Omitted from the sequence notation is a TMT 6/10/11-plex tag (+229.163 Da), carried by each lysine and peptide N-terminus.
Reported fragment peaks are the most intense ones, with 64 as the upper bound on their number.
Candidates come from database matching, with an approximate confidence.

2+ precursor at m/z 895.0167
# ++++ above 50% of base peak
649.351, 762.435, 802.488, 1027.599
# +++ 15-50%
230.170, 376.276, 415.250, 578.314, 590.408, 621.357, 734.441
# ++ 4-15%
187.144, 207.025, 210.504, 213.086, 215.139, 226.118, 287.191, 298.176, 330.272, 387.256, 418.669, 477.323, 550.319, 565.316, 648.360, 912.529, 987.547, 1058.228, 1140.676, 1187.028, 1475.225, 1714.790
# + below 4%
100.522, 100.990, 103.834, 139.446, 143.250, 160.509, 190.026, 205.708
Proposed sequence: GQYAIPQPDLTK
Estimated probability: 0.99
Elemental formula: C76[13C]8H135N17[15N]2O23
Calculated monoisotopic mass: 1788.0187 Da
Intensity explained: 88%
Backbone bonds with an ion: 9 of 11
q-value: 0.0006
Fragment assignments:
649.351 b4
762.435 b5
802.488 y5
1027.599 y7
578.314 b3
230.170 cleaved tag
590.408 y3
415.250 b2
376.276 y1
734.441 a5
621.357 a4
215.139 int(LT)
550.319 a3
477.323 y2
187.144 int(LT-CO)
387.256 a2
1140.676 y8
287.191 b1
987.547 b7
226.118 int(PQ)
912.529 y6-H2O
213.086 int(PD)

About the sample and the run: This sample is of Canis lupus familiaris origin. Recorded for this sample: strain: MDCK-II. The sample was digested using trypsin. Which instrument? Orbitrap Fusion Lumos.